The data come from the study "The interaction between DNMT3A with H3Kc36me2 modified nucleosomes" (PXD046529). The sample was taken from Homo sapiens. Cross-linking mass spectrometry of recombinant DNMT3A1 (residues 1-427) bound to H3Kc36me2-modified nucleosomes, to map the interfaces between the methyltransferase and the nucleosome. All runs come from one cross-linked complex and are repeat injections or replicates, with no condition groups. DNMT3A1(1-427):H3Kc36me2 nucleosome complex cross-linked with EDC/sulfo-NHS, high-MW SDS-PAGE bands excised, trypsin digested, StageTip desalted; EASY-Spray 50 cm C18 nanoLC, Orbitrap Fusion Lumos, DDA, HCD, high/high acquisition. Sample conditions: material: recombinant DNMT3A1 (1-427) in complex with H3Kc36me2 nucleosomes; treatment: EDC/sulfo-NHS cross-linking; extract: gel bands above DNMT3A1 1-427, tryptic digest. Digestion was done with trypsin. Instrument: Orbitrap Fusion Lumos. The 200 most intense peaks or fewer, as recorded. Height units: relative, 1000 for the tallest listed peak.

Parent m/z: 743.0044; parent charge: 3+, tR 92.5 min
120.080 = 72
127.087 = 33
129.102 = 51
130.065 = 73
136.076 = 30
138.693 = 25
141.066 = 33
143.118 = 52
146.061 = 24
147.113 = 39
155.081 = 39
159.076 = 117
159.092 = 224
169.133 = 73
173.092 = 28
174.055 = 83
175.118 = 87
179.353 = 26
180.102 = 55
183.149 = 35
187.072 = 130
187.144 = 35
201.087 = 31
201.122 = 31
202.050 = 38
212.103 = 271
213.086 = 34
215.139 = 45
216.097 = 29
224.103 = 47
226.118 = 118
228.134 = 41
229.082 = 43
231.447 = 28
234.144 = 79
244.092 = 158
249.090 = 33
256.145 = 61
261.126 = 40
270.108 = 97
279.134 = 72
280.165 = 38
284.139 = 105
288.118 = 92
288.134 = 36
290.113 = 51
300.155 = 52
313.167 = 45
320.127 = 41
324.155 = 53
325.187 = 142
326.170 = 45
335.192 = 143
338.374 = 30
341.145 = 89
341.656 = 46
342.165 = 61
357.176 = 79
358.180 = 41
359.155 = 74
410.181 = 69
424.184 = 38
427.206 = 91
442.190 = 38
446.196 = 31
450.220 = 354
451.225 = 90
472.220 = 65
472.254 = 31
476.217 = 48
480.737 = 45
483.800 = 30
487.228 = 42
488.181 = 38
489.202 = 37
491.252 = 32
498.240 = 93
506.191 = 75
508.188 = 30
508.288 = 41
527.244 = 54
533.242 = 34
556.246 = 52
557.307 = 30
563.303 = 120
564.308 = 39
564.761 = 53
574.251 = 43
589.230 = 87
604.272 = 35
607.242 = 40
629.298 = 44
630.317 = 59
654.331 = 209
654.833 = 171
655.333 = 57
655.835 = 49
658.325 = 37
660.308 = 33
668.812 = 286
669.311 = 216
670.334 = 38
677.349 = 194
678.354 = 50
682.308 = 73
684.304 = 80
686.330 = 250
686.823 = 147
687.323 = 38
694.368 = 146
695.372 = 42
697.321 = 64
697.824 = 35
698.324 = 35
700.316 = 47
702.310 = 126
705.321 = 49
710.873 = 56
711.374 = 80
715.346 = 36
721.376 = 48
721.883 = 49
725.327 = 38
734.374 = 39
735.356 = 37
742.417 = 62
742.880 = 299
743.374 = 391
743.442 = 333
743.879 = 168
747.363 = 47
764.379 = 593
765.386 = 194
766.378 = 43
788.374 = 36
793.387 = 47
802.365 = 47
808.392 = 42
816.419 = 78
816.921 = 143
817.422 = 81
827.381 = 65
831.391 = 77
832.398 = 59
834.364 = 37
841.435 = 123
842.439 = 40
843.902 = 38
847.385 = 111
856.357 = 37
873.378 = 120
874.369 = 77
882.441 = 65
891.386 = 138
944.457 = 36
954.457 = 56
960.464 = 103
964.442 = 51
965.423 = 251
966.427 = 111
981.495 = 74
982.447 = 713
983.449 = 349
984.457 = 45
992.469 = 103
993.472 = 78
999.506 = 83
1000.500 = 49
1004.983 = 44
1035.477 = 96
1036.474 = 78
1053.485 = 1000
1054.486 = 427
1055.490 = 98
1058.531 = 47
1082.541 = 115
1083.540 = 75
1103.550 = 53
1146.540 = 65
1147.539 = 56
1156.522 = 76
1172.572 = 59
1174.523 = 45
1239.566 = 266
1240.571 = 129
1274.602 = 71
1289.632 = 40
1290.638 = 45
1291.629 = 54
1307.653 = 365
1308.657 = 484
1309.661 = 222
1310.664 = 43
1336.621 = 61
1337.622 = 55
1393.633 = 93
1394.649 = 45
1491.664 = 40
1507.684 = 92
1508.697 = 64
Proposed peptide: GETAM(ox)TINGPWAW(diox)SNIDTSK
Confidence in the match: 90%
PTMs: oxidation on M5 and dioxidation on W13
Calculated monoisotopic mass: 2225.9899 Da
Precursor error: +0.7 ppm
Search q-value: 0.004
Protein match: Maltose/maltodextrin-binding periplasmic protein (malE, P0AEX9)
Organism: Escherichia coli
Residues whose order the peaks leave open: G1-E2
Peak assignments: 147.113 -> y1; 234.144 -> y2; 335.192 -> y3; 450.220 -> y4; 563.303 -> y5; 677.349 -> y6; 764.379 -> y7; 982.447 -> y8; 1053.485 -> y9; 527.244 -> y9 2+; 1239.566 -> y10; 1336.621 -> y11; 668.812 -> y11 2+; 1393.633 -> y12; 697.321 -> y12 2+; 1507.684 -> y13; 187.072 -> b2; 288.118 -> b3; 359.155 -> b4; 506.191 -> b5; 607.242 -> b6; 834.364 -> b8; 891.386 -> b9; 1174.523 -> b11; 129.102 -> y1-H2O; 159.092 -> y3-H2O 2+; 964.442 -> y8-H2O; 965.423 -> y8-NH3; 1035.477 -> y9-H2O; 802.365 -> y14-NH3 2+; 270.108 -> b3-H2O; 341.145 -> b4-H2O; 442.190 -> b5-CH4SO; 488.181 -> b5-H2O; 589.230 -> b6-H2O; 702.310 -> b7-H2O; 873.378 -> b9-H2O; 874.369 -> b9-NH3; 159.076 -> a2; 127.087 -> internal-GP-CO; 155.081 -> internal-GP; 173.092 -> internal-TA; 187.144 -> internal-TI-CO; 215.139 -> internal-TI; 228.134 -> internal-IN; 249.090 -> internal-M(ox)T; 256.145 -> internal-PW-CO; 284.139 -> internal-PW; 290.113 -> internal-AW(diox); 320.127 -> internal-TAM(ox); 476.217 -> internal-M(ox)TIN; 451.225 -> y4 iso1; 564.308 -> y5 iso1; 669.311 -> y11 2+ iso1; 678.354 -> y6 iso1; 697.824 -> y12 2+ iso1; 698.324 -> y12 2+ iso2; 765.386 -> y7 iso1; 966.427 -> y8-NH3 iso1; 983.449 -> y8 iso1; 984.457 -> y8 iso2; 1036.474 -> y9-H2O iso1; 1054.486 -> y9 iso1; 1055.490 -> y9 iso2; 1240.571 -> y10 iso1; 1337.622 -> y11 iso1; 1508.697 -> y13 iso1